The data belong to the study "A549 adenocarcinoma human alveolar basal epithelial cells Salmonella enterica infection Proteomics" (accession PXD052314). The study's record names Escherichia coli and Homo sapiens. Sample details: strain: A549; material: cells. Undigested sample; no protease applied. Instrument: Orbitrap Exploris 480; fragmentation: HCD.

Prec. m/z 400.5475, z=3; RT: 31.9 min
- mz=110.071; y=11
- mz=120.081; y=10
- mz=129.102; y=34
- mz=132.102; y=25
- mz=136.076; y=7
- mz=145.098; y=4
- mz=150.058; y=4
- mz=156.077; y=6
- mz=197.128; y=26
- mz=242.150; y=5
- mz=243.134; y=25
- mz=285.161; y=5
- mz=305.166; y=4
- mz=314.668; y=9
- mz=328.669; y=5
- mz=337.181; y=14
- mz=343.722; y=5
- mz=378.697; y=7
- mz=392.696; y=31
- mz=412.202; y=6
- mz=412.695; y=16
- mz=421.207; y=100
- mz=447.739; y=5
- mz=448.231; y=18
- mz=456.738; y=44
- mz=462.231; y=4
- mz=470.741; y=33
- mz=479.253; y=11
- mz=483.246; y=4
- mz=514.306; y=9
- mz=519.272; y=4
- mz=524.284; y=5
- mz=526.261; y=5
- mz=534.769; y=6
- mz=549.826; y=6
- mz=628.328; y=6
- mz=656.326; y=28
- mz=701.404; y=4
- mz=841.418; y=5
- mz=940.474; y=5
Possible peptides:
- QRFSHQGVQL, 99%
Molecular formula: C52H82N18O15 | Calculated mass: 1198.6207 Da | Precursor error: -0.0 ppm | Share of listed intensity explained: 58% | Bond coverage: 6 of 9 | Protein match: Eukaryotic translation initiation factor 3 subunit B (EIF3B, P55884) | Location: 369-378 | Neutral mass: 1198.621 Da | Residues whose order the peaks leave open: Q1-S4
Labelled peaks: y1 at 132.102, b4 at 519.272, b5 at 656.326, b5++ at 328.669, b6++ at 392.696, b7++ at 421.207, b8 at 940.474, b8++ at 470.741, b9++ at 534.769, y2-H2O at 242.150, y2-NH3 at 243.134, b7-H2O++ at 412.202, b7-NH3++ at 412.695, b8-NH3++ at 462.231, b9-NH3++ at 526.261, a5 at 628.328, imm(H) at 110.071, imm(F) at 120.081